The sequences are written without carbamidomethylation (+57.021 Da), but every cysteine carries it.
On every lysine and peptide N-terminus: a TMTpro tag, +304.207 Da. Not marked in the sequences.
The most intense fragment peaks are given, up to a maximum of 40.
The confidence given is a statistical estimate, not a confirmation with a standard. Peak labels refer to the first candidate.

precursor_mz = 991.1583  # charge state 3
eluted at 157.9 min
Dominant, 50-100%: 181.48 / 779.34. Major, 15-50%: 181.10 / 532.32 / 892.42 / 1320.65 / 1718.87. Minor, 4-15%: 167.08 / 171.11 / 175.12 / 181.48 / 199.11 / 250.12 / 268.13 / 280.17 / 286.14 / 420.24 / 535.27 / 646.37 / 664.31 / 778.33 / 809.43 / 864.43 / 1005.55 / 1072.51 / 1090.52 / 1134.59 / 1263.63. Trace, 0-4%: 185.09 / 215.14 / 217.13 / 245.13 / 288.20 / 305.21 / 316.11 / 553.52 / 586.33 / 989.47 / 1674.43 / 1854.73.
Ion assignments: 167.08 -> internal PS-18; 171.11 -> internal LG; 175.12 -> y1; 181.10 -> internal PT-18; 185.09 -> internal PS; 199.11 -> internal PT; 215.14 -> internal TL; 217.13 -> internal PF-28; 245.13 -> internal PF; 268.13 -> internal PST-18; 286.14 -> internal PST; 288.20 -> y2; 305.21 -> intact tag; 316.11 -> internal GEE; 420.24 -> b1; 532.32 -> y4; 535.27 -> b2; 646.37 -> y5; 664.31 -> b3; 779.34 -> b4; 809.43 -> y6; 864.43 -> a5; 892.42 -> b5; 989.47 -> b6; 1005.55 -> y8-64; 1072.51 -> b7-18; 1090.52 -> b7; 1134.59 -> y9-64; 1263.63 -> y10-64; 1320.65 -> y11-64; 1718.87 -> y15-64
Best match: DDEDIPTVPSTLGEELM(ox)YNPFLR
Posterior probability: 99%
Elemental formula: C125[13C]7H204N28[15N]2O45S | Precursor mass error: +1.3 ppm | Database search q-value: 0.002 | Taxon: Mus musculus | Measured neutral mass: 2970.453 Da

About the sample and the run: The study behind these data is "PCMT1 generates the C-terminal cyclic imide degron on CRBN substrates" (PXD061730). The study covers Homo sapiens and Mus musculus. The sample: run type: fraction series; material: hippocampus; tmt channels: wild type and Crbn knockout mice (4 each); fraction: 4. The peptides result from digestion with trypsin. Fragmentation by HCD; spectra measured on Orbitrap Eclipse.